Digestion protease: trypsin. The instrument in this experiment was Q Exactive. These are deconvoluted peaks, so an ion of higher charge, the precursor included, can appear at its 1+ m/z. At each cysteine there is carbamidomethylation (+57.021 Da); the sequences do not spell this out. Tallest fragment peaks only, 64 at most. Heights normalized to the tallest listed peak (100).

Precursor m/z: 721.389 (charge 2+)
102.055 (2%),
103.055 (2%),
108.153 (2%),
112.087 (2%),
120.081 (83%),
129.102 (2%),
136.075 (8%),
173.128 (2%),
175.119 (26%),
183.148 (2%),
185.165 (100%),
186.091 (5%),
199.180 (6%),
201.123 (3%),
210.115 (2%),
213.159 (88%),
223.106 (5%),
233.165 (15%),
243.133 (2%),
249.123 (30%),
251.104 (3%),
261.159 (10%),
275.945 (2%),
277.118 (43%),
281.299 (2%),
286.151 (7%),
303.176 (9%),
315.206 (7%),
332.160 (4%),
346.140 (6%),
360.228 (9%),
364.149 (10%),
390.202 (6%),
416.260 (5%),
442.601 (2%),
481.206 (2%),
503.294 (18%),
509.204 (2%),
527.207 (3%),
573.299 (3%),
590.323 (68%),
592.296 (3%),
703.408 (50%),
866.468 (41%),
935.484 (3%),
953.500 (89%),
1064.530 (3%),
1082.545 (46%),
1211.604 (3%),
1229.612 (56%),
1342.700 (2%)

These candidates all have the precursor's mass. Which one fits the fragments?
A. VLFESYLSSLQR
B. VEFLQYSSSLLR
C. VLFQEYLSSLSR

Select A (VLFESYLSSLQR). The number of matched b and y ions is 13 for A, 3 for B and 6 for C.

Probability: 99%
Annotation: 102.055 [imm(E)] | 112.087 [imm(R-NH3)] | 120.081 [imm(F)] | 136.075 [imm(Y)] | 173.128 [internal-LS-CO] | 175.119 [y_1] | 185.165 [a_2] | 201.123 [internal-LS] | 213.159 [b_2] | 223.106 [internal-SY-CO] | 233.165 [internal-LF-CO] | 249.123 [internal-FE-CO] | 251.104 [internal-SY] | 261.159 [internal-LF] | 277.118 [internal-FE] | 286.151 [y_2-NH3] | 303.176 [y_2] | 346.140 [internal-FES-H2O] | 360.228 [b_3] | 364.149 [internal-FES] | 390.202 [internal-LFE] | 416.260 [y_3] | 503.294 [y_4] | 573.299 [y_5-NH3] | 590.323 [y_5] | 703.408 [y_6] | 866.468 [y_7] | 935.484 [y_8-H2O] | 953.500 [y_8] | 1064.530 [y_9-H2O] | 1082.545 [y_9] | 1211.604 [y_10-H2O] | 1229.612 [y_10] | 1342.700 [y_11]